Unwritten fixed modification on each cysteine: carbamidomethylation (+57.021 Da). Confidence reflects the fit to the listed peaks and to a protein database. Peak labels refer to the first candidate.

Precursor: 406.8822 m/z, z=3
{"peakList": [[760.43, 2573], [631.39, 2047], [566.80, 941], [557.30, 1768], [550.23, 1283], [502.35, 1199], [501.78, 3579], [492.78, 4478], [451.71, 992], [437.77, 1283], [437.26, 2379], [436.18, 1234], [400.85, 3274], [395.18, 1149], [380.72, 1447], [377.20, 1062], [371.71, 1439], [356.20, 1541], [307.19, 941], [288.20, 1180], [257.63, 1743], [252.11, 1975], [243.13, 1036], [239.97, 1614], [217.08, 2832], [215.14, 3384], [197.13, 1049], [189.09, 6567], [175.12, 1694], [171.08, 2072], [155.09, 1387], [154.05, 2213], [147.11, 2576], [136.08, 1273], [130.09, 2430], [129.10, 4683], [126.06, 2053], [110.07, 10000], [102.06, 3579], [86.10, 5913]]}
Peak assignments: y1 (147.11), y4 (502.35), y5 (631.39), y6 (760.43), y6^2+ (380.72), y7^2+ (437.26), y8^2+ (501.78), b2 (217.08), y1-H2O (129.10), y1-NH3 (130.09), y5-H2O^2+ (307.19), y6-H2O^2+ (371.71), y8-H2O^2+ (492.78), y9-H2O^2+ (557.30), a2 (189.09), internal-EL-CO (215.14), internal-EL (243.13), imm L/I (86.10), imm E (102.06)
Match: SEELEEAKRK, 99%
Mods: none | Precursor error: -0.3 ppm | Explained intensity: 57% | Backbone bonds with an ion: 6 of 9 | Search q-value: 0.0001 | Neutral mass: 1217.625 Da | Stretches of unproven order: S1-E2, A7-R9

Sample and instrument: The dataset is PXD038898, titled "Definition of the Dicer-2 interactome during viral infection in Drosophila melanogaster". Organism of origin: Drosophila melanogaster. The sample: material: whole adult flies; extract: anti-GFP immunoprecipitate. Digestion: trypsin. Tandem mass spectra were obtained on Q Exactive.